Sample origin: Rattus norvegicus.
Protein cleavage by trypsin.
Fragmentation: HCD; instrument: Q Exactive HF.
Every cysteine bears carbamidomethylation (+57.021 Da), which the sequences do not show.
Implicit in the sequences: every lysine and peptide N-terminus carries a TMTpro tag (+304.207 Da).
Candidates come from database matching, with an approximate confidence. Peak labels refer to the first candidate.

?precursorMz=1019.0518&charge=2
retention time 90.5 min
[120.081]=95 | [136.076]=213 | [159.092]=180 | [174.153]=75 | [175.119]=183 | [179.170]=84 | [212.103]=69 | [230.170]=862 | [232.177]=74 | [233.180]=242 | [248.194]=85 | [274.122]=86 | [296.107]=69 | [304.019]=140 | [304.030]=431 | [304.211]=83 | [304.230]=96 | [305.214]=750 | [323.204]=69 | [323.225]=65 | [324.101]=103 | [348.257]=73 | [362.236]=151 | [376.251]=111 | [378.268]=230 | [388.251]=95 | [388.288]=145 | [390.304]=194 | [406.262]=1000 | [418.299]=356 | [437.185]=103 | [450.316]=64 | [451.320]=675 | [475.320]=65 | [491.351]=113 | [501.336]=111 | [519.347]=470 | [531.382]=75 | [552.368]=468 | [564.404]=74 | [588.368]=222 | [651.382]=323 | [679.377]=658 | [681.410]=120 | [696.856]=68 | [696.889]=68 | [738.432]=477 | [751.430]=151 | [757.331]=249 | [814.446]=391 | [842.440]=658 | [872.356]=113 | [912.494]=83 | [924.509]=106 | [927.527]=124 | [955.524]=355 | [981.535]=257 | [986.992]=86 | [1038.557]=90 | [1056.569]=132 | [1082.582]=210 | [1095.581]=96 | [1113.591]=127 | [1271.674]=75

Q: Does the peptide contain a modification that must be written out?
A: No, there is none to report.

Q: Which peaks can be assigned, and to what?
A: 406.262 = b1; 305.214 = whole tag; 451.320 = y1; 679.377 = b3; 842.440 = b4; 738.432 = y4; 519.347 = b2; 552.368 = y2; 814.446 = a4; 955.524 = b5; 651.382 = a3; 981.535 = y6; 378.268 = a1; 136.076 = immonium Y; 1082.582 = y7; 159.092 = immonium W; 1056.569 = b6; 1113.591 = b7; 927.527 = a5; 681.410 = y3; 491.351 = a2; 501.336 = b2-18; 924.509 = y5; 324.101 = int CY; 437.185 = int LCY; 1095.581 = b7-18; 1038.557 = b6-18; 274.122 = int LC; 296.107 = int CY-28

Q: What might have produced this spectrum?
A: TLCYITGWGETK (confidence 0.99)